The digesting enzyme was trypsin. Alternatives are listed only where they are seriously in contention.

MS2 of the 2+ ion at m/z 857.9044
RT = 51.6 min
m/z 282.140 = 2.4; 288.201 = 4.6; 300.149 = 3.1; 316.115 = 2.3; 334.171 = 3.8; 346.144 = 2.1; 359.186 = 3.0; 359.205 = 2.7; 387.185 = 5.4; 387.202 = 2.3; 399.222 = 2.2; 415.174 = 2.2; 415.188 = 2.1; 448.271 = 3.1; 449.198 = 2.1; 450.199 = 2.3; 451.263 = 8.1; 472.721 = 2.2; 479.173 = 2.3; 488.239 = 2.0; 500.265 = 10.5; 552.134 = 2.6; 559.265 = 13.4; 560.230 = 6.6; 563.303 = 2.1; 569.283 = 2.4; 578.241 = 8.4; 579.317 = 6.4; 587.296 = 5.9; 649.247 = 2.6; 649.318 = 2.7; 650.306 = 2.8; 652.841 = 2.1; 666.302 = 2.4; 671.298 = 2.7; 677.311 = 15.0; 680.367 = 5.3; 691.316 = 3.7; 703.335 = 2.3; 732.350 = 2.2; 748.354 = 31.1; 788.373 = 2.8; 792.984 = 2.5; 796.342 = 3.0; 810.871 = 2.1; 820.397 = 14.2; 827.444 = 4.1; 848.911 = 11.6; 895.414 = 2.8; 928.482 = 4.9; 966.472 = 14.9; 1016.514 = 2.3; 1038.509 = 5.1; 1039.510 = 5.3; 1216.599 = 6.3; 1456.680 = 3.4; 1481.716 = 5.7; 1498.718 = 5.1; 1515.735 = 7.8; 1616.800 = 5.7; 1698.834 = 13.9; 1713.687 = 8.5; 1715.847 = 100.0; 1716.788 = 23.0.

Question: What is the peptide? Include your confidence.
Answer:
#1 AYVDEVAFAADDTVTK (prob. 0.99)

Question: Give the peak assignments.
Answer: b3 (334.171), y4 (448.271), b4 (449.198), b5-H2O (560.230), y5 (563.303), y11(2+) (569.283), b5 (578.241), a6 (649.318), b6 (677.311), y13(2+) (691.316), y7-NH3 (732.350), b7 (748.354), y8 (820.397), prec-H2O(2+) (848.911), b8 (895.414), b9 (966.472), y10 (1038.509), y10 isotope (1039.510)

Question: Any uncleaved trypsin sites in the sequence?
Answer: No missed sites.